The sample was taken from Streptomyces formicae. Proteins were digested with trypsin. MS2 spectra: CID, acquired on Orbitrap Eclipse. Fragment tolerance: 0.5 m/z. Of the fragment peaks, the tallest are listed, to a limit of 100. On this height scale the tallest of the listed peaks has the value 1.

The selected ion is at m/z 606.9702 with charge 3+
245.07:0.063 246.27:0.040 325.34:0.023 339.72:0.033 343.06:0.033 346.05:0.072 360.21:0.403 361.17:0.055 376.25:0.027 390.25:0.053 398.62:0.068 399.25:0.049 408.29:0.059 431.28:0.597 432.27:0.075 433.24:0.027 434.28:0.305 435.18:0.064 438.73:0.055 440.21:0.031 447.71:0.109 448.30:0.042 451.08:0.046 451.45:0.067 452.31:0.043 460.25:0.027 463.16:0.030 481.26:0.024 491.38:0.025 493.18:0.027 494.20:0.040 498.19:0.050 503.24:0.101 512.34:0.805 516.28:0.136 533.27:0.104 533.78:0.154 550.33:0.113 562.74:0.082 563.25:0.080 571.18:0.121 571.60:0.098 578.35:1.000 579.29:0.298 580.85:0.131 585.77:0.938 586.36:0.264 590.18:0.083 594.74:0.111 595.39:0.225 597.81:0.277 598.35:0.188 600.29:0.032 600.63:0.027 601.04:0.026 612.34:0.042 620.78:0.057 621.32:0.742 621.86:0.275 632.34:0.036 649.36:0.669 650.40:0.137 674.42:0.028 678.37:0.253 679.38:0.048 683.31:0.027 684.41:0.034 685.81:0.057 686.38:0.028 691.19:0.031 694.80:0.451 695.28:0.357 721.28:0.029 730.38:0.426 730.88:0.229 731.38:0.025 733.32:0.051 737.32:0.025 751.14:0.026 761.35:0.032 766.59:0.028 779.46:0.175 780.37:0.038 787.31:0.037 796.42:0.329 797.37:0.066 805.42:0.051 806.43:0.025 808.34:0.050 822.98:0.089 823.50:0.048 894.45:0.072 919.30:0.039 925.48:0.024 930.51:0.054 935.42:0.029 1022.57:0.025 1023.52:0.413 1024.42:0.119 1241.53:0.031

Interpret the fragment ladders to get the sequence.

With m/z 606.9702 and charge 3+, the precursor has a neutral mass of 1817.889 Da.

y ladder, starting at 19.018 for water plus a proton, read from the C-terminus:
y 360.21: +341.19 = residues left unassigned
y 431.28: +71.07 = A
y 578.35: +147.07 = F
y 649.36: +71.01 = A
y 796.42: +147.06 = F
y 925.48: +129.06 = E
Step from the last y ion to MH+: 893.42 = residues left unassigned

b ladder from the N-terminus, baseline proton = 1.007:
b1 434.28: +433.27 = E with the terminal +304.21
b3 678.37: +244.09 = a gap, perhaps D + E, or F + P, or L/I + M, or M(+15.99) + P
b4 779.46: +101.09 = T
b5 894.45: +114.99 = D
b6 1023.52: +129.07 = E
b8 1241.53: +218.01 = a gap, perhaps A + F, or A + M(+15.99), or M + S

Putting the steps together: (tmtpro)-E[244.09 Da]TDEFAFA[341.19 Da]. This is not a full sequence.

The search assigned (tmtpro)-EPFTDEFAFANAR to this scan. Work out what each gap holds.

244.09 Da is PF, whose residues add up to 244.121.
341.19 Da is NAR, whose residues add up to 341.181.
Calculated mass 1817.891 Da; observed 1817.889 Da.

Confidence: 99%
Peak assignments:
360.21 y3
431.28 y4
578.35 y5
649.36 y6
325.34 y6^2
796.42 y7
925.48 y8
571.18 y10^2
434.28 b1
678.37 b3
779.46 b4
894.45 b5
447.71 b5^2
1023.52 b6
512.34 b6^2
585.77 b7^2
1241.53 b8
621.32 b8^2
694.80 b9^2
730.38 b10^2
822.98 b12^2
503.24 a2 or b6-H2O^2
562.74 y10-NH3^2 or y10-H2O^2
361.17 y3 13C
432.27 y4 13C
435.18 b1 13C
579.29 y5 13C
679.38 b3 13C
780.37 b4 13C
797.37 y7 13C
1024.42 b6 13C